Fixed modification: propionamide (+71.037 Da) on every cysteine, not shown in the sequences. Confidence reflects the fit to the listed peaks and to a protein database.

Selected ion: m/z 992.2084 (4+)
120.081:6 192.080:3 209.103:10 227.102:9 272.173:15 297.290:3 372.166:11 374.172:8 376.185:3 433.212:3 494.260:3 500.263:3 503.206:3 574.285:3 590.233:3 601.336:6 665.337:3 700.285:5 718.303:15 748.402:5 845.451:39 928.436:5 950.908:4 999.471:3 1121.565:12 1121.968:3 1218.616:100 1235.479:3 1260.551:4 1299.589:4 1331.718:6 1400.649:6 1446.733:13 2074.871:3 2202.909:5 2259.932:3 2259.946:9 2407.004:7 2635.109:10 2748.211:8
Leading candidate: AHYMSQPLAYHTPDCNCQGFIDLPEFPFSLEPR (0.99)
Mods: only the fixed ones; Elemental formula: C179H257N45O52S3; Calculated mass: 3964.8011 Da; Mass error: +0.8 ppm; Intensity explained: 92%; Cleavages seen: 22 of 32; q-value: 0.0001; Precursor neutral mass: 3964.804 Da; Order not fixed by the main ion series: A1-H2, P7-L8, Y10-H11, P13-N16, E25-F26, S29-E31, P32-R33
Matched peaks:
272.173  y2
601.336  y5
748.402  y6
845.451  y7
1121.565  y9
1218.616  y10
1331.718  y11
1446.733  y12
209.103  b2
372.166  b3
503.206  b4
590.233  b5
718.303  b6
928.436  b8
999.471  b9
1299.589  b11
1400.649  b12
950.908  b16++
2074.871  b17
2202.909  b18
2259.932  b19
2407.004  b20
1260.551  b21++
2635.109  b22
2748.211  b23
700.285  b6-H2O
1121.968  b19-NH3++
227.102  PE internal
374.172  PEF internal
376.185  FID internal
574.285  PFSLE internal
120.081  immonium F

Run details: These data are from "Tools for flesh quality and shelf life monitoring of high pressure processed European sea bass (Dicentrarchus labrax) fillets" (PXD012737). Organism: Dicentrarchus labrax. Experimental condition: run type: pooled QC. Proteins were proteolysed with trypsin. Data acquired on TripleTOF 5600.